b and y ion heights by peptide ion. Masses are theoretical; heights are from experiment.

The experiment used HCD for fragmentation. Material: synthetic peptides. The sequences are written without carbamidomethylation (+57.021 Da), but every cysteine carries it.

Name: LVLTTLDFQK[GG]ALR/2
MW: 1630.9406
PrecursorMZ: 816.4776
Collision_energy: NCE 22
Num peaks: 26
175.119 24 y1
213.160 34 b2
288.203 14 y2
326.244 21 b3
359.240 21 y3
427.292 21 b4
528.339 13 b5
601.378 20 y4
603.336 5 y9²⁺
641.423 15 b6
653.859 38 y10²⁺
710.401 100 y11²⁺
729.437 17 y5
756.450 15 b7
759.936 19 y12²⁺
876.505 32 y6
903.519 5 b8
991.532 71 y7
1031.577 6 b9
1104.616 38 y8
1205.664 39 y9
1273.715 8 b10
1306.711 30 y10
1344.752 6 b11
1419.795 12 y11
1457.836 12 b12

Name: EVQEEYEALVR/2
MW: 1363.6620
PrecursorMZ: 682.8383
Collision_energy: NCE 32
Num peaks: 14
175.119 23 y1
229.118 12 b2
274.187 23 y2
357.177 9 b3
387.271 24 y3
458.309 49 y4
486.219 3 b4
568.783 3 y9²⁺
587.351 49 y5
615.262 2 b5
750.414 95 y6
879.457 76 y7
1008.500 100 y8
1136.558 37 y9

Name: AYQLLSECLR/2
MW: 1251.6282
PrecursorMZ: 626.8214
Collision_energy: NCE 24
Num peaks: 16
175.119 6 y1
235.108 20 b2
288.203 3 y2
363.166 59 b3
389.200 4 y6²⁺
448.234 9 y3
476.250 32 b4
509.771 22 y8²⁺
577.276 22 y4
589.334 15 b5
591.303 4 y9²⁺
664.308 100 y5
676.366 3 b6
777.392 73 y6
890.476 57 y7
1018.535 21 y8

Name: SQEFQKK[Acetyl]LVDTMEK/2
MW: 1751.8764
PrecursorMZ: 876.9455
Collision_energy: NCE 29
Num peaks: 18
147.113 64 y1
216.098 99 b2
276.155 82 y2
345.140 88 b3
407.196 26 y3
508.244 100 y4
623.271 80 y5
704.879 41 y11²⁺
722.339 67 y6
769.400 27 y12²⁺
835.423 66 y7
918.468 27 b7
1005.529 84 y8
1133.623 33 y9
1245.647 72 b10
1261.682 27 y10
1408.750 28 y11
1537.793 25 y12